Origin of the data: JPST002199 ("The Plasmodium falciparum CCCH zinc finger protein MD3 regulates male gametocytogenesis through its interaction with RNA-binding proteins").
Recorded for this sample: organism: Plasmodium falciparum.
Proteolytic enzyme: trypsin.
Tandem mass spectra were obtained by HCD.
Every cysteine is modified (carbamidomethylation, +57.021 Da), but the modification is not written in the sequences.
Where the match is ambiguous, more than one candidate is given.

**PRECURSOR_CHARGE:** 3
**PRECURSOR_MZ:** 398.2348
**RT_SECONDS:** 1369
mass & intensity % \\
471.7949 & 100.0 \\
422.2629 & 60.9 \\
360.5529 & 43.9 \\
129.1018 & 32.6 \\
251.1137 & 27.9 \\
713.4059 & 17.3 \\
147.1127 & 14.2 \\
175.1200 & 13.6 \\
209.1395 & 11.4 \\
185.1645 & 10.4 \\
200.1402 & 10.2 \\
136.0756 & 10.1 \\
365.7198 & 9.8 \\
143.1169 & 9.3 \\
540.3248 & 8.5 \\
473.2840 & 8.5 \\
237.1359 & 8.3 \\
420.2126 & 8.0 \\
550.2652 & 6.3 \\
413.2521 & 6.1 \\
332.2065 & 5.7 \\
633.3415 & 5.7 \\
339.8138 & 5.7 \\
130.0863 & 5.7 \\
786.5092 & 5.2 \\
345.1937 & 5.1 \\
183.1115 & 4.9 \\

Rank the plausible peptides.
(ac)-AHVITRINAR 99%

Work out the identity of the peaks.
{"175.1200": "y1", "209.1395": "internal HV-CO", "237.1359": "internal HV", "251.1137": "b2", "360.5529": "y9 3+", "365.7198": "y6 2+", "413.2521": "y7-H2O 2+", "422.2629": "y7 2+", "471.7949": "y8 2+", "473.2840": "y4", "540.3248": "y9 2+", "713.4059": "y6-NH3"}